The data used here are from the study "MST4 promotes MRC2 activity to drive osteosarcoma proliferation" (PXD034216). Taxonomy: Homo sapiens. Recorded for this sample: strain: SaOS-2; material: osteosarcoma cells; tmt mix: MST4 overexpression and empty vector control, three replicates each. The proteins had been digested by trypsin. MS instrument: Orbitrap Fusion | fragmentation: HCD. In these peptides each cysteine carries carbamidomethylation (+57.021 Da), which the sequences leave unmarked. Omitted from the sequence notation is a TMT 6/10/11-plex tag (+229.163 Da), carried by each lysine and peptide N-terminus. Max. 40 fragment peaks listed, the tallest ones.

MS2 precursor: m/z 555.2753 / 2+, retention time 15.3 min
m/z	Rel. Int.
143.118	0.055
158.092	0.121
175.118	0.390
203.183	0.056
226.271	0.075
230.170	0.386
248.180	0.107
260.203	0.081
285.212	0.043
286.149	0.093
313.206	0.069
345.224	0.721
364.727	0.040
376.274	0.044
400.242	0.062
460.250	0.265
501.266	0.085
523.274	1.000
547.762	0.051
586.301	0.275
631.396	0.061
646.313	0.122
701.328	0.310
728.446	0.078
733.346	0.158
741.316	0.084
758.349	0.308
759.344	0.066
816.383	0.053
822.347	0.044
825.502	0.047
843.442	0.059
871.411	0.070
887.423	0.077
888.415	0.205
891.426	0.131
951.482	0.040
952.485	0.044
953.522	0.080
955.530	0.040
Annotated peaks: y1 175.118; y3 345.224; y4 460.250; y6 646.313; y7 733.346; b6 822.347; y1-NH3 158.092; b4-CH4SO 586.301; b5-CH4SO 701.328; b6-CH4SO 758.349; parent-CH4SO^2+ 523.274; whole tag 230.170
Top hit: M[Oxidation]SADDGIR (prob. 99%)
Modified residues: oxidation on M1 | Elemental formula: C41[13C]4H77N12[15N]O17S | Precursor mass error: -2.3 ppm | Share of listed intensity explained: 67% | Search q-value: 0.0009 | Source protein: Beta-2-syntrophin (SNTB2, Q13425)